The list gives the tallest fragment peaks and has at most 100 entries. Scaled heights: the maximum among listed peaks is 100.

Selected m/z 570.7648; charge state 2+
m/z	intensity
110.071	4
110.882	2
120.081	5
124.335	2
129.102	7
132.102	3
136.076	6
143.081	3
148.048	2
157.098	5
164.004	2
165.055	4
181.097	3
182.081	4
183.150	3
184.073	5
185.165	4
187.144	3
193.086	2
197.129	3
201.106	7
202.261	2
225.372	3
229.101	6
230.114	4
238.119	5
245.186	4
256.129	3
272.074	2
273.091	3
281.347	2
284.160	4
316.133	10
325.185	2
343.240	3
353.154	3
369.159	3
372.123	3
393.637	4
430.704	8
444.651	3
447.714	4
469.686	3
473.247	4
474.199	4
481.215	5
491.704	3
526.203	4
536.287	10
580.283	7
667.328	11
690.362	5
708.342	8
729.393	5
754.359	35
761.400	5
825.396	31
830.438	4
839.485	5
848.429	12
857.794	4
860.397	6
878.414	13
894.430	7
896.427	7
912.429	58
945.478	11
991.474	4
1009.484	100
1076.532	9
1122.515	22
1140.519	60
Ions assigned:
y9: 1009.484
p: 1140.519
y8: 912.429
y6: 754.359
y7: 825.396
y8-CH4SO: 848.429
y9-CH4SO: 945.478
y5: 667.328
y4: 536.287
b3: 316.133
a2: 201.106
b2: 229.101
int PSA-H2O: 238.119
y7-CH4SO: 761.400
y6-CH4SO: 690.362
y9-H2O: 991.474
b5: 474.199
y8-H2O++: 447.714
b4-H2O: 369.159
int PSA: 256.129
Rank 1: MPSASMTRLM[Oxidation] (confidence 55%) or MPSASM[Oxidation]TRLM (confidence 40%)
The doubt is over which residue is modified.
Species: Homo sapiens | Neutral mass: 1139.515 Da

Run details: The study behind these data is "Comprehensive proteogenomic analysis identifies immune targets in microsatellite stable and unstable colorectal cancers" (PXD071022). The origin of the sample is Homo sapiens. The sample: material: primary tumor tissue (colon); clinical group: colorectal adenocarcinoma; extract: HLA class I peptides (W6/32 immunoprecipitation). The spectra come from peptides that were not subjected to protease digestion. Run on Orbitrap Ascend.